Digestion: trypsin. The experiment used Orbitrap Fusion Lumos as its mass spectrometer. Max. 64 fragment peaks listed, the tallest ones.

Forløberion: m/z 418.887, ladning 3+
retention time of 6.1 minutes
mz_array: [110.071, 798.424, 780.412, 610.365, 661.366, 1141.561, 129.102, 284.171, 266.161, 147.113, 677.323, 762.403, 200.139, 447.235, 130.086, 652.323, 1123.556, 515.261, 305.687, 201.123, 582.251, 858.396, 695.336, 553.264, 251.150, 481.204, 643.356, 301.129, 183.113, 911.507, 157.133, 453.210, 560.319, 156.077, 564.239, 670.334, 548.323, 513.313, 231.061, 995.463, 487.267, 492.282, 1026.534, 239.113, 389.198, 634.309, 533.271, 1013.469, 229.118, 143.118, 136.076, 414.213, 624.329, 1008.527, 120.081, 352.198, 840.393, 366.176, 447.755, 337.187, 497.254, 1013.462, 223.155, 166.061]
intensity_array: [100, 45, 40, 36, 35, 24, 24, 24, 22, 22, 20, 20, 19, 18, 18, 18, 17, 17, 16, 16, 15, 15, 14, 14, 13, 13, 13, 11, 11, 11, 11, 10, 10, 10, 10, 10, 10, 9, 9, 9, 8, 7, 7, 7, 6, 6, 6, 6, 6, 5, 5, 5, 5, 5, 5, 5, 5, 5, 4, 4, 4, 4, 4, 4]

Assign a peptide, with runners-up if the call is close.
LDDLHTLYHK (99%)

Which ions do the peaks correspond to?
110.07 imm(H)
129.10 y1-H2O
130.09 y1-NH3
136.08 imm(Y)
147.11 y1
201.12 a2
223.16 internal-LH-CO
229.12 b2
231.06 internal-DD
239.11 internal-HT
251.15 internal-LH
266.16 y2-H2O
284.17 y2
301.13 internal-YH
352.20 internal-LHT
366.18 internal-DLH
414.21 internal-LYH
447.24 y3
481.20 internal-DDLH
515.26 internal-HTLY
560.32 y4
643.36 y5-H2O
661.37 y5
677.32 b6-H2O
695.34 b6
780.41 y6-H2O
798.42 y6
911.51 y7
1008.53 y8-H2O
1026.53 y8
1123.56 y9-H2O
1141.56 y9